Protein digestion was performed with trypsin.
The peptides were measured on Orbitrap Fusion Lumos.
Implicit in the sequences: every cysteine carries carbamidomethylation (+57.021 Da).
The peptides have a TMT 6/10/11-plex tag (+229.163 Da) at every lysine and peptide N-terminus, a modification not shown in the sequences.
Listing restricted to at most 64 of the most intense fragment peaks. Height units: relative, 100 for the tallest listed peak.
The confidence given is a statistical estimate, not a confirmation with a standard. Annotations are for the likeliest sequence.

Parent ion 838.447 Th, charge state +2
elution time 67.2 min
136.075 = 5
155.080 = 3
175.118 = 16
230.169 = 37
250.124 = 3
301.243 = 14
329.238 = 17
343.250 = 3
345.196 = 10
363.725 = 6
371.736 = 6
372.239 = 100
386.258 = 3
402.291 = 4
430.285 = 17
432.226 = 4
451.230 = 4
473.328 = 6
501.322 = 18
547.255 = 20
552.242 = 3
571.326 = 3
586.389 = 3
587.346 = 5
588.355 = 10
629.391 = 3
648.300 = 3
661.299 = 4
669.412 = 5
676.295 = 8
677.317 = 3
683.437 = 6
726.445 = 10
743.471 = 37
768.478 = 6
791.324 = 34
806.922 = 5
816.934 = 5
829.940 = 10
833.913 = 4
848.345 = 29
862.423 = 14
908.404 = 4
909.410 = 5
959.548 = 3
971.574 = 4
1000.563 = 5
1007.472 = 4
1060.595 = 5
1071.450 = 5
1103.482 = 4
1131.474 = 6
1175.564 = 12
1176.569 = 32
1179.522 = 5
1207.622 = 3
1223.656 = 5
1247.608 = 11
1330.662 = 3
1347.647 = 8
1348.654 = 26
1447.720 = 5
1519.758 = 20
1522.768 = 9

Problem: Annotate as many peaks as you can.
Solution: {"175.118": "y_1", "230.169": "whole tag", "301.243": "a_1", "329.238": "b_1", "402.291": "a_2", "430.285": "b_2", "451.230": "y_3", "473.328": "a_3", "501.322": "b_3", "669.412": "b_5", "677.317": "y_5", "768.478": "b_6", "908.404": "y_8", "909.410": "y_8 M+1", "1007.472": "y_9", "1175.564": "y_11", "1347.647": "y_13"}

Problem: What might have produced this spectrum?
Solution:
  VTAPAVSGSPEFER (very strong)

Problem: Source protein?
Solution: Microsomal glutathione S-transferase 2 (MGST2, A0ABI7VSE3), residues 49 to 62.

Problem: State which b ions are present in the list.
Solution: b1, b2, b3, b5 and b6.